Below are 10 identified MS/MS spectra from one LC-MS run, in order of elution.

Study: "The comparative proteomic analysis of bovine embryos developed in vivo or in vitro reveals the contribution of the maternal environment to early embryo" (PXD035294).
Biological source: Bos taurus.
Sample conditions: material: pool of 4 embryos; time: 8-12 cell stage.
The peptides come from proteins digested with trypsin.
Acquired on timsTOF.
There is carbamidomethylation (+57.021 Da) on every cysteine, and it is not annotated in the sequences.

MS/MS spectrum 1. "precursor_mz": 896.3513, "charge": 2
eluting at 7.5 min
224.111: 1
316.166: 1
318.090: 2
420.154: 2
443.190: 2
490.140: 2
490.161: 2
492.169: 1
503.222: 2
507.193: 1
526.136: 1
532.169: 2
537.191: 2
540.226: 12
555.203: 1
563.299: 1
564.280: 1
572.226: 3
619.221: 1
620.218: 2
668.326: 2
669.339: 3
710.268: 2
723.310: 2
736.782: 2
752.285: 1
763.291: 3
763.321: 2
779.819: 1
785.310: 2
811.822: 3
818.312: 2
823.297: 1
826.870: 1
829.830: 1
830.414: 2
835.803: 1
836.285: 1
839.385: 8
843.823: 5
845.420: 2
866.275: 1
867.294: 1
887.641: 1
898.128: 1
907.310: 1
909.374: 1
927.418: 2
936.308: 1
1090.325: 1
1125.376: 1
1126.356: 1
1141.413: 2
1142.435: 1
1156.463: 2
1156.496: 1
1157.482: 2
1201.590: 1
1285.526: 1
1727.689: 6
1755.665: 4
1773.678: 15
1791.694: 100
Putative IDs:
- SM[Oxidation]GSQEDDSGNKPSSYS: 90%
Mods: oxidation on M2
Residues the ladder does not order: S1-Q5, G10-N11, P13-Y16
Assignments: b5-NH3 at 490.161, b5 at 507.193, y5 at 540.226, b6-CH4SO at 572.226, y6 at 668.326, b14-NH3^2 at 710.268, y8 at 839.385, b16^2 at 843.823, b8 at 866.275, y9-NH3 at 909.374, y11 at 1156.463, y12 at 1285.526, p at 1791.694

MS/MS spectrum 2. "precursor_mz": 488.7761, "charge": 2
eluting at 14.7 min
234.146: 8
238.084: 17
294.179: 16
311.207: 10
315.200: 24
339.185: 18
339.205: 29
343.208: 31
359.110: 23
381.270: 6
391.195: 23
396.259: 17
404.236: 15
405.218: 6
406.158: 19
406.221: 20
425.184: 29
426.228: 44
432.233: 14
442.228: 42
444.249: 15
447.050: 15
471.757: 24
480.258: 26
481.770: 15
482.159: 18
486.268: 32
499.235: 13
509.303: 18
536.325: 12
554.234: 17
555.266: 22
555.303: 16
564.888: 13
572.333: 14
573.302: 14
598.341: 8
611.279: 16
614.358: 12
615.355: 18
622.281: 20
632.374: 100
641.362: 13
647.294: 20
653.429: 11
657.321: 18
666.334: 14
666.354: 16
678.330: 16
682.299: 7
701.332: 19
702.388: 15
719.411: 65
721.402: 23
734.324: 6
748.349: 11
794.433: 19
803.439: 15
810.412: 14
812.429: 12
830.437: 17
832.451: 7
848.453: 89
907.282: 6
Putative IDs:
- KESPLQFK: 99%
Mods: none
Residues the ladder does not order: none
Assignments: y2 at 294.179, y3-NH3 at 405.218, b4 at 442.228, p-NH3^2 at 480.258, internal PLQF at 486.268, b5 at 555.303, y5-NH3 at 615.355, y5 at 632.374, b6-NH3 at 666.354, y6-NH3 at 702.388, y6 at 719.411, b7-H2O at 812.429, b7 at 830.437, y7 at 848.453

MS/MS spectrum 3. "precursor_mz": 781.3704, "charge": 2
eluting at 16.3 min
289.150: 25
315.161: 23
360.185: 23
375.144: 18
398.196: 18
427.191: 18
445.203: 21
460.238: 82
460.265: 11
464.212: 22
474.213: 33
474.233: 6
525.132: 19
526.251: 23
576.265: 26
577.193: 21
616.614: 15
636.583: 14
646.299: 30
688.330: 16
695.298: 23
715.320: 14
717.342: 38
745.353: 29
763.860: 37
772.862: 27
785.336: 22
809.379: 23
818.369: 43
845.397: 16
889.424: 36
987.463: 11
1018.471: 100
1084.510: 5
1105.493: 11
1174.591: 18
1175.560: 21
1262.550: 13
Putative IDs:
- AQTSGVEATAADPSEK: 90%
Mods: none
Residues the ladder does not order: A1-G5, A8-T9, P13-K16
Assignments: b5-H2O at 427.191, b5 at 445.203, y4 at 460.238, y6 at 646.299, y7 at 717.342, p-NH3^2 at 772.862, b9 at 845.397, y9 at 889.424, b11 at 987.463, y10 at 1018.471

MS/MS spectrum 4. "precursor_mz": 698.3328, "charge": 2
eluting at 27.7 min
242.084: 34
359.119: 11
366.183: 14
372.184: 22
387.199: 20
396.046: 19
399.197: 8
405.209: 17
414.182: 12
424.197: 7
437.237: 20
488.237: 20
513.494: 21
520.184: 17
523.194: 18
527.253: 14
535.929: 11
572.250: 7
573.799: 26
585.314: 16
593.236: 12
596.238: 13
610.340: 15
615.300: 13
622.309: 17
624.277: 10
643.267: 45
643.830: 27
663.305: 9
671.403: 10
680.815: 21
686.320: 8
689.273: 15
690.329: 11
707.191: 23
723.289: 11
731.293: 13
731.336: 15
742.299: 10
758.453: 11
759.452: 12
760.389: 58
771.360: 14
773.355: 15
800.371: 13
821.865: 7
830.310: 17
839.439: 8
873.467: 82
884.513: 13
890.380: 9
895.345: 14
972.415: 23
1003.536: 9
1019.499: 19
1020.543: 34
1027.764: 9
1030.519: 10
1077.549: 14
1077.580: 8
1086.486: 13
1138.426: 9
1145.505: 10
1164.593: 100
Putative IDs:
- ACSGFINNNAVTK: 90%
Mods: only the fixed ones
Residues the ladder does not order: A1-C2, N7-K13
Assignments: y7-NH3^2 at 372.184, internal NNAV at 399.197, internal SGFI at 405.209, y8^2 at 437.237, b5 at 523.194, y11-H2O^2 at 573.799, y7 at 760.389, y8 at 873.467, y9 at 1020.543, y10 at 1077.549, y11 at 1164.593

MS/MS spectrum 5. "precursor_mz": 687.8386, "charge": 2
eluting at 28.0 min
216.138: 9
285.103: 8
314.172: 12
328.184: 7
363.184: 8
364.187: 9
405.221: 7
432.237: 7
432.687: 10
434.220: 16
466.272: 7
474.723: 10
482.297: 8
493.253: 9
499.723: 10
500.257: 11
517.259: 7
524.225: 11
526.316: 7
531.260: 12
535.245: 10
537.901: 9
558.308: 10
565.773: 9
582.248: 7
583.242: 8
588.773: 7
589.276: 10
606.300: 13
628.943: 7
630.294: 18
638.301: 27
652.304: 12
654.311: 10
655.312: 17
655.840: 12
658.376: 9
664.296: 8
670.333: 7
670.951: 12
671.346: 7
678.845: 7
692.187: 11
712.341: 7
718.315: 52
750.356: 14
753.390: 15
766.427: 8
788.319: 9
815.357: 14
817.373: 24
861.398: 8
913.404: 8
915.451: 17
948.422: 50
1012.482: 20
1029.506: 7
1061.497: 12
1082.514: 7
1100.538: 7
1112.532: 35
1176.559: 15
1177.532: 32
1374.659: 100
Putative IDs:
- VVDLMVHM[Oxidation]ASKE: 99%
Mods: oxidation on M8
Residues the ladder does not order: H7-M8, S10-E12
Assignments: b3 at 314.172, internal VDL at 328.184, y3 at 363.184, y4 at 434.220, y8^2 at 474.723, y5-CH4SO at 517.259, y9^2 at 531.260, y10^2 at 588.773, y10^2 M+1 at 589.276, y11-CH4SO^2 at 606.300, y11^2 at 638.301, p-CH4SO^2 at 655.840, p-H2O^2 at 678.845, y6 at 718.315, y7 at 817.373, y8 at 948.422, b9 at 1012.482, y9 at 1061.497, y10-CH4SO at 1112.532, y10 at 1176.559, p at 1374.659

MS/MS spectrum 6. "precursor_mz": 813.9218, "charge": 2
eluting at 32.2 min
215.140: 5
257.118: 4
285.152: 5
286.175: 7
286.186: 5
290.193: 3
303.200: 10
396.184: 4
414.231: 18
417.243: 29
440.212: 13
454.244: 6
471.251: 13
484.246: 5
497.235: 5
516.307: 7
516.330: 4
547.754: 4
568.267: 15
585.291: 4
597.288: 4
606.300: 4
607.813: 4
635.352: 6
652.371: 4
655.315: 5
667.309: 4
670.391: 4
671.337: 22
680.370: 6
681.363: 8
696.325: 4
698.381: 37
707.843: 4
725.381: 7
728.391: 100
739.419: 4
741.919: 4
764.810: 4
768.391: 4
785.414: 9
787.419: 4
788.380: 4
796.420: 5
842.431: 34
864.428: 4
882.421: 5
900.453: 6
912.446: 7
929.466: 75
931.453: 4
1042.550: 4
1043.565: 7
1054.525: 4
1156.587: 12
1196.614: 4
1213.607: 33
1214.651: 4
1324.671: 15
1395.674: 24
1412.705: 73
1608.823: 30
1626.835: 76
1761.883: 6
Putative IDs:
- TIAQGNLSNPDVQAAK: 99%
Mods: none
Residues the ladder does not order: T1-I2, P10-D11, Q13-K16
Assignments: b2 at 215.140, internal GNL at 285.152, b3 at 286.175, b4 at 414.231, y4 at 417.243, internal PDVQ at 440.212, b5 at 471.251, y5 at 516.307, b6-NH3 at 568.267, b6 at 585.291, y13^2 at 671.337, b7-H2O at 680.370, b7-NH3 at 681.363, b7 at 698.381, y7 at 728.391, b8-NH3 at 768.391, b8 at 785.414, y8 at 842.431, b9-NH3 at 882.421, y9-NH3 at 912.446, y9 at 929.466, y10 at 1042.550, y11 at 1156.587, y12 at 1213.607, y14-NH3 at 1395.674, y14 at 1412.705, p at 1626.835

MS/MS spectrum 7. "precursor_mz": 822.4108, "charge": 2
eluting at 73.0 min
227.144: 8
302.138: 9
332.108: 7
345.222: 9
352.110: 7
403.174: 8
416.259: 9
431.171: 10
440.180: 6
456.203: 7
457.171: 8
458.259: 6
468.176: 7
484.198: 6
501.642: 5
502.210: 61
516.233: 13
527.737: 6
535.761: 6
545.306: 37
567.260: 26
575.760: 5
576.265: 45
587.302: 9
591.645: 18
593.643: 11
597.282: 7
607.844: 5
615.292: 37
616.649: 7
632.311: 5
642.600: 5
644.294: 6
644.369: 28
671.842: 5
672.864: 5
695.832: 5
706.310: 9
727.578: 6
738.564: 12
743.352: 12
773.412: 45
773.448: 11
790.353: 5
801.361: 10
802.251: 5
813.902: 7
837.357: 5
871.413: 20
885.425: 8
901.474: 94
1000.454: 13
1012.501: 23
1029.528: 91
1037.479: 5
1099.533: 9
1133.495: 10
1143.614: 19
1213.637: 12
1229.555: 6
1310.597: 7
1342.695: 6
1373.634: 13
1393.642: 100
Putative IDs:
- SDVEALQQEVEAAVR: 99%
Mods: none
Residues the ladder does not order: S1-V3, A13-R15
Assignments: b3 at 302.138, y3 at 345.222, y4 at 416.259, b4 at 431.171, b5-H2O at 484.198, b5 at 502.210, y5 at 545.306, a6 at 587.302, b6-H2O at 597.282, b6 at 615.292, y6 at 644.369, y12^2 at 671.842, b7 at 743.352, y7 at 773.412, p-NH3^2 at 813.902, b8 at 871.413, y8 at 901.474, b9 at 1000.454, y9-NH3 at 1012.501, y9 at 1029.528, b10 at 1099.533, y11 at 1213.637, y12 at 1342.695

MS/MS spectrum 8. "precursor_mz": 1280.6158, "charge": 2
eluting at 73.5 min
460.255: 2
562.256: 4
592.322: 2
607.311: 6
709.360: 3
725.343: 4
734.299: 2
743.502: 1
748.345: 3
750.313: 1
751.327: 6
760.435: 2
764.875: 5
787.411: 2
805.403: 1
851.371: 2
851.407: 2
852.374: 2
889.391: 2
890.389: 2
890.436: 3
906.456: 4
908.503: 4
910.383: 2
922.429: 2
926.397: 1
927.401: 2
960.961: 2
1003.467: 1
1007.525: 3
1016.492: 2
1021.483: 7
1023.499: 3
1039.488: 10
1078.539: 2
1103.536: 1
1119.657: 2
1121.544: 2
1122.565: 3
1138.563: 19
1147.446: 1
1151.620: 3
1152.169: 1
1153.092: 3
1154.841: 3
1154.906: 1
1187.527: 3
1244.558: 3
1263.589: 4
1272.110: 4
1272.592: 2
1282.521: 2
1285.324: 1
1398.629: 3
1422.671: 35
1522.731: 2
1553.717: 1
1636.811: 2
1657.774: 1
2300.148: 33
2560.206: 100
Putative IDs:
- VSEYTSTTGLVPCSATPTTFGDLR: 90%
Mods: only the fixed ones
Residues the ladder does not order: V1-G9, P12-S14, P17-T19, G21-R24
Assignments: y4 at 460.255, b5-H2O at 562.256, y5 at 607.311, b8-H2O at 851.371, b8-H2O M+1 at 852.374, y8 at 906.456, b9 at 926.397, y9 at 1007.525, b10-H2O at 1021.483, b10 at 1039.488, y10 at 1078.539, b11 at 1138.563, p-NH3^2 at 1272.110, y13 at 1422.671, b15 at 1553.717, p at 2560.206

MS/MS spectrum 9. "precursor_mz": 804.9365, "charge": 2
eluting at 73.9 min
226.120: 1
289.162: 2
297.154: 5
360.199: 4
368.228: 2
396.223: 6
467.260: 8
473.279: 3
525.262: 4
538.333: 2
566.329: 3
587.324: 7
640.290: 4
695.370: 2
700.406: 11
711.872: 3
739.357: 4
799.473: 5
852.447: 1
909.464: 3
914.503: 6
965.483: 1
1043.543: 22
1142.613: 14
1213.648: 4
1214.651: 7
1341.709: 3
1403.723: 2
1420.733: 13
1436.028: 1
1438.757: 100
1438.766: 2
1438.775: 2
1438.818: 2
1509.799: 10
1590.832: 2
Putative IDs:
- VAPQAVEDVLNIANR: 99%
Mods: none
Residues the ladder does not order: N14-R15
Assignments: internal PQ at 226.120, y2 at 289.162, internal APQ at 297.154, y3 at 360.199, a4 at 368.228, b4 at 396.223, b5 at 467.260, y4 at 473.279, internal PQAVE at 525.262, a6 at 538.333, b6 at 566.329, y5 at 587.324, internal PQAVED at 640.290, b7 at 695.370, y6 at 700.406, y7 at 799.473, b9 at 909.464, y8 at 914.503, y9 at 1043.543, y10 at 1142.613, y11 at 1213.648, y12 at 1341.709, y13 at 1438.766, y14 at 1509.799

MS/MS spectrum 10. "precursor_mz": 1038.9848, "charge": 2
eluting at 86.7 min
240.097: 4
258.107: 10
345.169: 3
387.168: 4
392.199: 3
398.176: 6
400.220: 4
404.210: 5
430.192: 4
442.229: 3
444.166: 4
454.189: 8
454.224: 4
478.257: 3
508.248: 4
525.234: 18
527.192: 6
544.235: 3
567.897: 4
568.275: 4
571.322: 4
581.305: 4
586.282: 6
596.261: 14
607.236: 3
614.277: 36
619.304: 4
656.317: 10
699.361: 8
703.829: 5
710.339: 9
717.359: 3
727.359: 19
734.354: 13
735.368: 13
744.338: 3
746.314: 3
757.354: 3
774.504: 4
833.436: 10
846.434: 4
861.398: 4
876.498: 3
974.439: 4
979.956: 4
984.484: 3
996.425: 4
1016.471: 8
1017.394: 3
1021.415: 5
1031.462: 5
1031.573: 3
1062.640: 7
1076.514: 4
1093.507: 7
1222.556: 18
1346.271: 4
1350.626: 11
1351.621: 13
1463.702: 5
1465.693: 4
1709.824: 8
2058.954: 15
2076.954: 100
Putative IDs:
- EQVDAALGAEEMVETLTDR: 90%
Mods: none
Residues the ladder does not order: E1-Q2, V3-A6, G8-A9, E11-M12, E14-R19
Assignments: b2-H2O at 240.097, b2 at 258.107, b4-H2O at 454.189, b5-H2O at 525.234, a6 at 586.282, b6-H2O at 596.261, b6 at 614.277, a7 at 699.361, b7-NH3 at 710.339, b7 at 727.359, y6 at 734.354, y7 at 833.436, y9 at 1093.507, y10 at 1222.556, y12 at 1350.626, y12 M+1 at 1351.621, y13 at 1463.702, p at 2076.954